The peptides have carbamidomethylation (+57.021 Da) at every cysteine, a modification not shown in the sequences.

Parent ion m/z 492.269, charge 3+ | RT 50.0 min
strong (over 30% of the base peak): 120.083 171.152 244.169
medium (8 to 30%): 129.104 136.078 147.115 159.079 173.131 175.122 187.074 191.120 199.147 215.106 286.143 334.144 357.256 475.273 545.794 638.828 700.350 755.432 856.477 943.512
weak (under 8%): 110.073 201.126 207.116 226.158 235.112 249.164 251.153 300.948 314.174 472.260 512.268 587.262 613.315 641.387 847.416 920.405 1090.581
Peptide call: VVDAFSTNFHLPK
How sure: 0.99
Alternative assignments: none
Molecular formula: C69H103N17O19 | Theoretical neutral mass: 1473.7616 Da | Taxon: Carnobacterium divergens | Measured neutral mass: 1473.785 Da
Assignments: a2+ at 171.152, F immonium at 120.083, y2+ at 244.169, y8+ at 943.512, b2+ at 199.147, internal-DA-CO at 159.079, internal-DA at 187.074, y1+ at 147.115, y9++ at 545.794, y7+ at 856.477, y3+ at 357.256, internal-VD at 215.106, internal-VDA at 286.143, y1-H2O+ at 129.104, y11++ at 638.828, internal-DAF at 334.144, y6+ at 755.432, y8++ at 472.260, y9+ at 1090.581, y2-H2O+ at 226.158, internal-FS at 235.112, internal-HL at 251.153, b3+ at 314.174, y5+ at 641.387, H immonium at 110.073, internal-FS-CO at 207.116, internal-NFHL at 512.268

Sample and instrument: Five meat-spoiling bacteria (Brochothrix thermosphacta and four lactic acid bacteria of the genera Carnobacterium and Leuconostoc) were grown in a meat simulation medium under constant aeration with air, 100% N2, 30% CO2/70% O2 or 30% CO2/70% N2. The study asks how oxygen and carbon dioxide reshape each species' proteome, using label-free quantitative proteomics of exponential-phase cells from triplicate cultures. Experimental condition: material: bacterial cells; medium: meat simulation medium; time: exponential growth phase. The protein sample was treated with trypsin for digestion. Instrument and fragmentation method: Q Exactive HF-X, HCD.